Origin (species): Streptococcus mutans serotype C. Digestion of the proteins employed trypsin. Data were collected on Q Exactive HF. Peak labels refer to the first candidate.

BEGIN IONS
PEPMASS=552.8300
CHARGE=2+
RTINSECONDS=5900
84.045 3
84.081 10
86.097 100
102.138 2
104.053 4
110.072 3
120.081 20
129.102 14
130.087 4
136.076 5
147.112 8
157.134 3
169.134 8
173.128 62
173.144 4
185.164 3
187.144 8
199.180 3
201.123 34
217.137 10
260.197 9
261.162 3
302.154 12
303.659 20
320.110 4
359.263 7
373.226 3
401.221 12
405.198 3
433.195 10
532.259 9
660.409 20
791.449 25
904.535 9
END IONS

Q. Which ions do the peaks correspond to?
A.
84.081,immonium K-NH3
86.097,immonium L/I
104.053,immonium M
129.102,y(1)-H2O
130.087,y(1)-NH3
147.112,y(1)
173.128,a(2)
201.123,b(2)
260.197,y(2)
302.154,internal-IMG
320.110,internal-MGM
359.263,y(3)
401.221,internal-GMLV
433.195,internal-IMGM
660.409,y(6)
791.449,y(7)
904.535,y(8)

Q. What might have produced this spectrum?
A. SLIMGMLVLK
Confidence: 0.99

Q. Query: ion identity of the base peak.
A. m/z 86.097 represents immonium L/I, namely the immonium ion of leucine or isoleucine.

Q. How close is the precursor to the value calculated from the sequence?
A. theoretical_mz=552.8296; error=+0.7 ppm.

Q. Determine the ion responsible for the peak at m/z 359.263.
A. The ion y(3) accounts for m/z 359.263: the last 3 residues (VLK), charge 1+.